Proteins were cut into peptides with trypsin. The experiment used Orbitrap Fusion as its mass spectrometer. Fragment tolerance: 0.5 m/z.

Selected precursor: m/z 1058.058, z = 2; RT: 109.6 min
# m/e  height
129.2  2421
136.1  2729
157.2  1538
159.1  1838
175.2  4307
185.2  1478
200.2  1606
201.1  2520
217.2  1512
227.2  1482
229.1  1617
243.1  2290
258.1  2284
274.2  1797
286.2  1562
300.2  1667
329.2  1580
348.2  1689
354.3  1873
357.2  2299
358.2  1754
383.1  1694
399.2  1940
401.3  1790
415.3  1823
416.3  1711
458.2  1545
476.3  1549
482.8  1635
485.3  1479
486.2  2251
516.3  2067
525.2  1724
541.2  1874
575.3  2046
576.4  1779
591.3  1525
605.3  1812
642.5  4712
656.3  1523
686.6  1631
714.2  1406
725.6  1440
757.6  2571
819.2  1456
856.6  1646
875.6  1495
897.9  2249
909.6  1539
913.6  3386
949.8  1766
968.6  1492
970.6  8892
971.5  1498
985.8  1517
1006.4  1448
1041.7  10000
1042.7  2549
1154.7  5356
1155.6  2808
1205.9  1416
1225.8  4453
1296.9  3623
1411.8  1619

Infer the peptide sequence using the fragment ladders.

Precursor m/z 1058.058, charge 2+, neutral mass 2114.101 Da.

y series, reading in from the C-terminus, initial value water plus a proton (19.018):
y1 175.2: +156.2 = R
y3 416.3: +241.1 = a gap consistent with K/Q + L/I
y5 642.5: +226.2 = a gap consistent with E + P, or L/I + L/I
y6 757.6: +115.1 = D
y7 856.6: +99.0 = V
y8 913.6: +57.0 = G
y9 970.6: +57.0 = G
y10 1041.7: +71.1 = A
y11 1154.7: +113.0 = L/I
y12 1225.8: +71.1 = A
y13 1296.9: +71.1 = A
y14 1411.8: +114.9 = D
MH+ minus the last y ion: 703.3 = an unresolved gap

Series: b; read from: N-terminus; start: a proton (1.007):
b? 286.2: +285.2 = a gap consistent with E + R, or V + W
b? 357.2: +71.0 = A
b? 486.2: +129.0 = E
b? 819.2: +333.0 = a gap consistent with F + W, or M(+15.99) + W

From b 486.2, y 1411.8 and the neutral mass: 218.1 = a gap consistent with A + F, or A + M(+15.99), or M + S

Reading, N- to C-terminus: <285.2>AE<218.1>DAALAGGVD<226.2><241.1>R (unresolved stretches are given as masses). Any L could be I.

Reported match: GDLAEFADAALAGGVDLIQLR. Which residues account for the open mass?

GDL weighs 285.132, for the gap of 285.2.
FA weighs 218.106, for the gap of 218.1.
LI weighs 226.168, for the gap of 226.2.
QL weighs 241.143, for the gap of 241.1.
Calculated mass 2114.101 Da; observed 2114.101 Da.

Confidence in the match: confident
Ions assigned:
y1-H2O: 157.2
y1: 175.2
a3: 258.1
b3: 286.2
a4: 329.2
b4: 357.2
y3: 416.3
a5: 458.2
b5: 486.2
a6: 605.3
y5: 642.5
y6: 757.6
b8: 819.2
y7: 856.6
y8: 913.6
y9: 970.6
y9 iso1: 971.5
y10: 1041.7
y10 iso1: 1042.7
y11: 1154.7
y11 iso1: 1155.6
y12: 1225.8
y13: 1296.9
y14: 1411.8